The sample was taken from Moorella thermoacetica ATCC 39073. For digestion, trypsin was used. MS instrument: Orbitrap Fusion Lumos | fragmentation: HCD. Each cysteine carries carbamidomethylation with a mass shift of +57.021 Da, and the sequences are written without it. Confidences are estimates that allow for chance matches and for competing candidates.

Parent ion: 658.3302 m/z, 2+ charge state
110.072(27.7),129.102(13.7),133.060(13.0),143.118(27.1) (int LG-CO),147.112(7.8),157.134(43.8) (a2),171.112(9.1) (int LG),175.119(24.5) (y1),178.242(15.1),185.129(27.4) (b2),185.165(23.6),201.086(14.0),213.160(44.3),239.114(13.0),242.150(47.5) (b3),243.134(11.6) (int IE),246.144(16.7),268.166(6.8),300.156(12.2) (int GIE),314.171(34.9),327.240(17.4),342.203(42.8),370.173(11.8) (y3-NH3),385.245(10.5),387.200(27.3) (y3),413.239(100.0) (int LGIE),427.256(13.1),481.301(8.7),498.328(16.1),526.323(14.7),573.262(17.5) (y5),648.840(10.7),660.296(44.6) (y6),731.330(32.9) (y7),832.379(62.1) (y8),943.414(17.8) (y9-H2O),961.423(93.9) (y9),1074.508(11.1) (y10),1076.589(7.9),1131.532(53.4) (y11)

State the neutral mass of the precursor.
1314.646 Da [(m/z − 1.00728) × 2].

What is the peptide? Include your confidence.
ALGIETASGEPN[Deamidated]R
Confidence: 0.95

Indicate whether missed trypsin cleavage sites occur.
None.

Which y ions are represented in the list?
y1, y3, y5, y6, y7, y8, y9, y10 and y11.

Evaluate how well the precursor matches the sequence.
Calculation gives m/z 658.3281, hence an error of +3.3 ppm.